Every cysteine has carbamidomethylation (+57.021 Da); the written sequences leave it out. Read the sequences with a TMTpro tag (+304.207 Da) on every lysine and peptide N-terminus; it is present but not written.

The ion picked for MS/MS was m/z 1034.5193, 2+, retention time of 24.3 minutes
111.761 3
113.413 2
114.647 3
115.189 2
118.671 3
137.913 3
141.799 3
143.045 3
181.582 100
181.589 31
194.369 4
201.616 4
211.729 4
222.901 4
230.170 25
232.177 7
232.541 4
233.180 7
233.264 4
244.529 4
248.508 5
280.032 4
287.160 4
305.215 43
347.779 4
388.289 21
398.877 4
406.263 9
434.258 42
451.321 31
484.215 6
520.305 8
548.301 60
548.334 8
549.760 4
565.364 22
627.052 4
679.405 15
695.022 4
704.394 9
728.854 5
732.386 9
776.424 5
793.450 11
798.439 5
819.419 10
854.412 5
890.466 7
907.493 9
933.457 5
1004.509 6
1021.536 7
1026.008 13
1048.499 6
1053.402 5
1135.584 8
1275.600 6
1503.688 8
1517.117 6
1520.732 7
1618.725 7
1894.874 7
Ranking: {"ENPSSNNNNNNNK": "confident"}
Calculated monoisotopic mass: 2067.0227 Da
Cleavages seen: 11 of 12
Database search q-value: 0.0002
Organism: Plasmodium falciparum
Marked peaks: y(1) (451.321); y(2) (565.364); y(3) (679.405); y(4) (793.450); y(5) (907.493); y(6) (1021.536); y(7) (1135.584); y(11) (1520.732); b(1) (434.258); b(2) (548.301); b(4) (732.386); b(5) (819.419); b(6) (933.457); b(9) (1275.600); b(11) (1503.688); y(2)-NH3 (548.334); y(4)-NH3 (776.424); y(5)-NH3 (890.466); y(6)-NH3 (1004.509); a(1) (406.263); a(2) (520.305); a(4) (704.394); prec-NH3++ (1026.008); whole tag (305.215)

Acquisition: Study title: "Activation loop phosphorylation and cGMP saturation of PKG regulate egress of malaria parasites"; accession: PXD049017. The sample under study is from Plasmodium falciparum 3D7. The sample: strain: 3D7; material: schizonts; treatment: compound 2 for 2 h then washout for 15 min; extract: phosphopeptides (SMOAC TiO2 and Fe-NTA), high pH reversed-phase fraction; tmt mix: PKG-GFP control, pkg T695A and pkg T695E lines (rapamycin treated), 3 biological x 2 technical replicates; fraction: 4. enzyme=trypsin. Fragment spectra were generated by HCD and measured on Orbitrap Eclipse.